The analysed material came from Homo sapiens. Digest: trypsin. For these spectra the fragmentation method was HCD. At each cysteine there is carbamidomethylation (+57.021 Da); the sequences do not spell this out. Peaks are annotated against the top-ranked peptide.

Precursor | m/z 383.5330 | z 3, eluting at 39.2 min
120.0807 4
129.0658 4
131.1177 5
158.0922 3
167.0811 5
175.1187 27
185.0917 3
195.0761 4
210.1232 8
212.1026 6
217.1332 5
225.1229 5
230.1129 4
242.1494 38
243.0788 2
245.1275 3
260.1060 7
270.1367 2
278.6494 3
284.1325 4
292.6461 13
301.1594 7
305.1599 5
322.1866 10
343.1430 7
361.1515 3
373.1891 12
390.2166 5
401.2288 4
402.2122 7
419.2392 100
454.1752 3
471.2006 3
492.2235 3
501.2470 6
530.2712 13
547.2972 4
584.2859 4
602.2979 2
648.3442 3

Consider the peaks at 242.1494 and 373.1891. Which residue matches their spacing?
Gap of 131.0397 observed, consistent with residue mass 131.0405 for methionine (M).

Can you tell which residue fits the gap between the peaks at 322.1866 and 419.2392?
The two peaks differ by 97.0526; this matches proline (P), residue mass 97.0528.

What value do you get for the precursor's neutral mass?
Applying (m/z − 1.00728) × 3 yields 1147.577 Da.

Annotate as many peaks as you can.
175.1187 = y1+ +R, 322.1866 = y2+ +F, 419.2392 = y3+ +P, 210.1232 = y3++, 547.2972 = y4+ +Q, 648.3442 = y5+ +T, 242.1494 = b2+ +LQ, 373.1891 = b3+ +M, 501.2470 = b4+ +Q, 602.2979 = b5+ +T, 158.0922 = y1-NH3+, 305.1599 = y2-NH3+, 401.2288 = y3-H2O+, 402.2122 = y3-NH3+, 530.2712 = y4-NH3+, 225.1229 = b2-NH3+, 584.2859 = b5-H2O+, 212.1026 = internal QT-H2O, 217.1332 = internal PF-CO, 230.1129 = internal QT, 245.1275 = internal PF, 260.1060 = internal QM, 343.1430 = internal MQT-H2O, 361.1515 = internal MQT, 120.0807 = imm(F)

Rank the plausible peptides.
1) LQMQTQPFR (near certain)

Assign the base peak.
Peak m/z 419.2392 -> y3+: the last 3 residues (PFR), charge 1+.

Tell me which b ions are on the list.
b2, b3, b4 and b5.

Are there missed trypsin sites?
None were missed.

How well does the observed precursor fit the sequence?
The m/z calculates to 383.5342, so the error is -3.2 ppm.